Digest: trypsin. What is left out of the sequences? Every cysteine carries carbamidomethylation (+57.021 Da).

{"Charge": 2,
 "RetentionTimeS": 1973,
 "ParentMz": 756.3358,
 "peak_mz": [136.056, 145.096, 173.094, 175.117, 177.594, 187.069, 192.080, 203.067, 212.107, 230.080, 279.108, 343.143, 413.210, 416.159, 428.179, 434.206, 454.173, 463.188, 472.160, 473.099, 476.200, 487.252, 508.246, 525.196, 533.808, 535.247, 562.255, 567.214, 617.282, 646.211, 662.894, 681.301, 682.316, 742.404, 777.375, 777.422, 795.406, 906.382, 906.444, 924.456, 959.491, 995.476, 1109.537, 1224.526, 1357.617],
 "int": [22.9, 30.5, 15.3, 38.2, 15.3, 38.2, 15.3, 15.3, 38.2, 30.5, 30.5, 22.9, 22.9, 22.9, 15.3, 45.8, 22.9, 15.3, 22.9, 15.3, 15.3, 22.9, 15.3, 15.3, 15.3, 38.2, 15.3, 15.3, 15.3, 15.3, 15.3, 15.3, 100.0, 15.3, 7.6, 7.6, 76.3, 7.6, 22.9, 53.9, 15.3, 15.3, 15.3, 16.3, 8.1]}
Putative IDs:
#1 TADDNAELFTGSDR, 0.99
Chemical formula: C61H94N18O27
Mass error: +2.3 ppm
Intensity explained: 52%
Bond coverage: 10 of 13
Neutral mass: 1510.657 Da
Peak labels:
y6	682.316
y7	795.406
y8	924.456
y4	434.206
y1	175.117
AD internal	187.069
y5	535.247
a2	145.096
DN internal	230.080
y8-H2O	906.444
y11	1224.526
b2	173.094
SD internal	203.067
y9	995.476
y10	1109.537
y7-H2O	777.375